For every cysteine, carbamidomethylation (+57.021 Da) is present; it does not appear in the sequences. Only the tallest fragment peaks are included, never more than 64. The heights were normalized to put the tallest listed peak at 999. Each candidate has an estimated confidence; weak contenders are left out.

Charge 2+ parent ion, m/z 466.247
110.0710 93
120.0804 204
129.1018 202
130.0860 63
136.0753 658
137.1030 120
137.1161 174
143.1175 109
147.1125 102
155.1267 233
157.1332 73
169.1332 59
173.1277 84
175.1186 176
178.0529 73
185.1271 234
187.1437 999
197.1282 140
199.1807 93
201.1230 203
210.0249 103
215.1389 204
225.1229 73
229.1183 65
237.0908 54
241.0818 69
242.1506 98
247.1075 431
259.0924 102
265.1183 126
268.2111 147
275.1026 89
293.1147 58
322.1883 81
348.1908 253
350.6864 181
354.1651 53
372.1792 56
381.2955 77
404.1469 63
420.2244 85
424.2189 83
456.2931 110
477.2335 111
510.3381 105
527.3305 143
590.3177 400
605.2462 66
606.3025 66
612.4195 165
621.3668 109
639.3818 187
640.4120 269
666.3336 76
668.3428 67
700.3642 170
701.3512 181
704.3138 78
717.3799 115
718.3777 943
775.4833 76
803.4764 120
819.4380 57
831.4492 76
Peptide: EYEELIK(+8.01)
ID confidence: high
Other contenders: none
Formula: C36[13C]6H66N6[15N]2O15
Monoisotopic mass: 930.4790 Da
Backbone bonds with an ion: 5 of 6
Neutral mass: 930.479 Da
Marked peaks:
immonium Y: 136.0753
y1-18: 137.1161
y1: 155.1267
a2: 265.1183
y2: 268.2111
b2-18: 275.1026
b2: 293.1147
y3: 381.2955
b3-18: 404.1469
y4: 510.3381
y5-18: 621.3668
y5: 639.3818

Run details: Species: Homo sapiens. The digestion used trypsin. MS instrument: Orbitrap Fusion Lumos | fragmentation: HCD.